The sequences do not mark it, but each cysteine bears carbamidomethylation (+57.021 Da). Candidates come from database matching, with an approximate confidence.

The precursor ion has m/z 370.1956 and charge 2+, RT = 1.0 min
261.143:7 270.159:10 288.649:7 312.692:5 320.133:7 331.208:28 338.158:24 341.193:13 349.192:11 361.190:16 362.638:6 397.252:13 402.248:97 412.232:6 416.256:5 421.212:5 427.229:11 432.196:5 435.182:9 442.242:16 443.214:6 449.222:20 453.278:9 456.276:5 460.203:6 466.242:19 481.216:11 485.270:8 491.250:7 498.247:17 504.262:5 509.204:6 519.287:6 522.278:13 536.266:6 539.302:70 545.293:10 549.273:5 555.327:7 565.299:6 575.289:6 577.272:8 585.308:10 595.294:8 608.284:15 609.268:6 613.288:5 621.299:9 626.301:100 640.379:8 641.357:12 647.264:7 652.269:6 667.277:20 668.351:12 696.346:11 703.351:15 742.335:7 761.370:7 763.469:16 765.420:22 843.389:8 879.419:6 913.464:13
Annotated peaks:
331.21 y3+
402.25 y4+
539.30 y5+
270.16 y5++
668.35 y6+
522.28 y5-NH3+
320.13 b3-H2O+
361.19 precursor-H2O++
Top candidate: AEHAGVR
Conf.: high, 90%
Modifications: none; Calculated monoisotopic mass: 738.3773 Da; Mass error: -0.9 ppm; Explained intensity: 29%; Cleavages seen: 4 of 6; Organism: Mus musculus; Order not shown by the fragments: G5-R7

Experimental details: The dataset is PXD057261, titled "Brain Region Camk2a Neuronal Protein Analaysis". The material is from Mus musculus. Sample details: extract: BONCAT-labelled protein enrichment (DBCO beads). Digest: trypsin. For these measurements the instrument was timsTOF Pro.